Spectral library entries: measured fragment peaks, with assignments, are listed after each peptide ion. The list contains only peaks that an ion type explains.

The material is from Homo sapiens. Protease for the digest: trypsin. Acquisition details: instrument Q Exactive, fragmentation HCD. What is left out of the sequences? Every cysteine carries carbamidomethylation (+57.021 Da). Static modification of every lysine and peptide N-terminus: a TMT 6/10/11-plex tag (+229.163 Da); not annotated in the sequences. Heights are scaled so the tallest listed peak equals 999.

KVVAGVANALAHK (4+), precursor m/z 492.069
[110.072]=999 "Imm-H" / [230.171]=500 "tag ion" / [257.171]=246 "y2(2+)" / [270.179]=78 "int(VVA)" / [284.177]=283 "y3-NH3(2+)" / [376.276]=777 "y1" /
[393.283]=105 "b3(2+)" / [428.805]=114 "b4(2+)" / [457.315]=416 "b5(2+)" / [506.852]=412 "b6(2+)" / [513.334]=382 "y2" / [542.366]=621 "b7(2+)" /
[567.343]=115 "y3-NH3" / [584.373]=268 "y3" / [599.390]=775 "b8(2+)" / [634.909]=240 "b9(2+)"
Chance of being right: 99%